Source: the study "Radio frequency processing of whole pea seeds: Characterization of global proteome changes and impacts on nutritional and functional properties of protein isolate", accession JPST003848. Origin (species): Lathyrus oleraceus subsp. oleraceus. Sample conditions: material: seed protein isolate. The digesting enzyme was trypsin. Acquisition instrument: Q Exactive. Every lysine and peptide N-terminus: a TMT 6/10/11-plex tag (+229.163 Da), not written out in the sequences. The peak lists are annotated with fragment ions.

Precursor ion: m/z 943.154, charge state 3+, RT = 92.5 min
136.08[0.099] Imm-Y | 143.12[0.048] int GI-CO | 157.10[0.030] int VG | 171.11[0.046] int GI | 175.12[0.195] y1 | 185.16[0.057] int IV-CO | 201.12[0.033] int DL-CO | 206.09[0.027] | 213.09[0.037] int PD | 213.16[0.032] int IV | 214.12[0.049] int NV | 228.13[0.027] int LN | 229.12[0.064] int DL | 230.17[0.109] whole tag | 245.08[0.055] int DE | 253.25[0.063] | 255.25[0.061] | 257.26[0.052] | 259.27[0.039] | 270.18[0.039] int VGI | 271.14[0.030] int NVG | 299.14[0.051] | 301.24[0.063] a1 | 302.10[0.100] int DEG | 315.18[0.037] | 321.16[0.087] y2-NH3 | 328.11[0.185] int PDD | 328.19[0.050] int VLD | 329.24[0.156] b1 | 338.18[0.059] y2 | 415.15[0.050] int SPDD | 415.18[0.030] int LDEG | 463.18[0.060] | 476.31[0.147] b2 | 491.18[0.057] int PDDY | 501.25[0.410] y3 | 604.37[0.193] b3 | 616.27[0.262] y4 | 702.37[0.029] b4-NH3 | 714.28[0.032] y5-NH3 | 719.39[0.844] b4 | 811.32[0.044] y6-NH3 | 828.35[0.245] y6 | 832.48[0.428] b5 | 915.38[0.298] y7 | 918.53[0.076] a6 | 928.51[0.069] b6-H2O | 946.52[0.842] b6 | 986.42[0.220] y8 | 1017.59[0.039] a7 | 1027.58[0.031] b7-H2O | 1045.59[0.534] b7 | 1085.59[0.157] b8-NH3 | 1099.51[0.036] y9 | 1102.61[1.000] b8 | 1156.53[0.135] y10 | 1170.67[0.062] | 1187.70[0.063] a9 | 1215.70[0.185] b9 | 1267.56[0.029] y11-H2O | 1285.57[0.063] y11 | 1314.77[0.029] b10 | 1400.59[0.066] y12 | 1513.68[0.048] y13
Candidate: VFQDLNVGIVLDEGLASPDDYYR
ID confidence: secure, 99%
Modifications: only the fixed ones | Elemental formula: C125[13C]4H196N29[15N]O41 | Intensity explained: 95% | Neutral mass: 2826.440 Da | Stretches of unproven order: P18-D19